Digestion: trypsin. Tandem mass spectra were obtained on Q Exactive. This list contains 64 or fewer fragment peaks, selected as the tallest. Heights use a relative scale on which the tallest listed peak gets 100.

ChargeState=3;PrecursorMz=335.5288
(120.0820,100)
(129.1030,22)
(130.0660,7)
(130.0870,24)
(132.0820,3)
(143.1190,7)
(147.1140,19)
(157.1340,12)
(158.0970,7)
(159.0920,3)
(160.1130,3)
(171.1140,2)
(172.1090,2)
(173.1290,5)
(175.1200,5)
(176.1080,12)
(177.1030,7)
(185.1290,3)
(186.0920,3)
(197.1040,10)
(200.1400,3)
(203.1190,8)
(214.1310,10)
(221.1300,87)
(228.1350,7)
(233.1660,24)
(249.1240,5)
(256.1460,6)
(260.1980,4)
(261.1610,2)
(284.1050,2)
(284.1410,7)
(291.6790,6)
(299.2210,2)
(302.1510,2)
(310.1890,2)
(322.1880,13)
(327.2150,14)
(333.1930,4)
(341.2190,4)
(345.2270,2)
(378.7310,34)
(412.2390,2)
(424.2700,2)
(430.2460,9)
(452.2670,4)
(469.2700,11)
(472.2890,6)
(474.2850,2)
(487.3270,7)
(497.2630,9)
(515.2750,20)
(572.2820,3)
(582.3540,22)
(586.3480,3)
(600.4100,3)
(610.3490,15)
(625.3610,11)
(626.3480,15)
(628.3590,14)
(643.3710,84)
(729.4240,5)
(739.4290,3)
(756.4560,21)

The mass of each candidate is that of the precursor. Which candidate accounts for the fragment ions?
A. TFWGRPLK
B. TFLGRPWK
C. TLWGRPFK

Answer: B, TFLGRPWK. Matched b and y ions per candidate: 6 for A, 10 for B and 2 for C.

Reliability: 99%
Peak assignments:
immonium F 120.0820
y1-H2O 129.1030
y1-NH3 130.0870
int(LG-CO) 143.1190
y1 147.1140
immonium W 159.0920
int(LG) 171.1140
int(GR) 214.1310
a2 221.1300
int(FL-CO) 233.1660
b2 249.1240
int(PW-CO) 256.1460
int(FL) 261.1610
int(PW) 284.1410
y5 2+ 322.1880
int(LGR) 327.2150
y2 333.1930
y6 2+ 378.7310
y3-H2O 412.2390
int(LGRP) 424.2700
y3 430.2460
y7 2+ 452.2670
int(FLGR) 474.2850
int(GRPW) 497.2630
y4 586.3480
y5-NH3 626.3480
y5 643.3710
y6-NH3 739.4290
y6 756.4560